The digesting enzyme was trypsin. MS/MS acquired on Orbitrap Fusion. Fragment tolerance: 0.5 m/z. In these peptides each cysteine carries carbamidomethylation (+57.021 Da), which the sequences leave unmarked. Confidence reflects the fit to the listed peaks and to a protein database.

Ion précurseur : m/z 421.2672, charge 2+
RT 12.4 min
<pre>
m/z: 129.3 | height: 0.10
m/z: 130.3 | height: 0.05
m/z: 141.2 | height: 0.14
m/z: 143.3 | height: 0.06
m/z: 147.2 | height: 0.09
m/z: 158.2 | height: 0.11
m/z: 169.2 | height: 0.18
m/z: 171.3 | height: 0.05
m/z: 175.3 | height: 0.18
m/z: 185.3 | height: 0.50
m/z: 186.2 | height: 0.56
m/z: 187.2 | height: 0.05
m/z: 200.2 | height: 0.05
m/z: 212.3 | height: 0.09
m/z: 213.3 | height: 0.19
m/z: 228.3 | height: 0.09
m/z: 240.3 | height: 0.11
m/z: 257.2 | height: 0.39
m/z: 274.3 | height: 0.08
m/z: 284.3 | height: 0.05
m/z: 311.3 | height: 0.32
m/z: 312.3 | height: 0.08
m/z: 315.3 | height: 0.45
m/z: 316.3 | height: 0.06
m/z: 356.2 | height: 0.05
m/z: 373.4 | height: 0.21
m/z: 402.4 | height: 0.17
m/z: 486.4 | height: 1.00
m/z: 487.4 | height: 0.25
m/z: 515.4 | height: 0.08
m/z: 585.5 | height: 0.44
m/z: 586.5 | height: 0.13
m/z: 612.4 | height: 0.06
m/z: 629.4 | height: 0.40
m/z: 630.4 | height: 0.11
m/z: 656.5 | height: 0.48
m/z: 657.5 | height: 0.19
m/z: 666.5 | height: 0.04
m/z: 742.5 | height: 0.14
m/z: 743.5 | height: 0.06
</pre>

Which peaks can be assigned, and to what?
175.3 is y1; 274.3 is y2; 373.4 is y3; 486.4 is y4; 585.5 is y5; 656.5 is y6; 186.2 is b2; 257.2 is b3; 169.2 is b2-NH3; 240.3 is b3-NH3; 158.2 is a2 or y1-NH3; 487.4 is y4 isotope; 586.5 is y5 isotope; 657.5 is y6 isotope

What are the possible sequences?
ANAVLVVR - 99%

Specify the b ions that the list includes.
b2 and b3.

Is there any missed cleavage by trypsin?
No missed sites.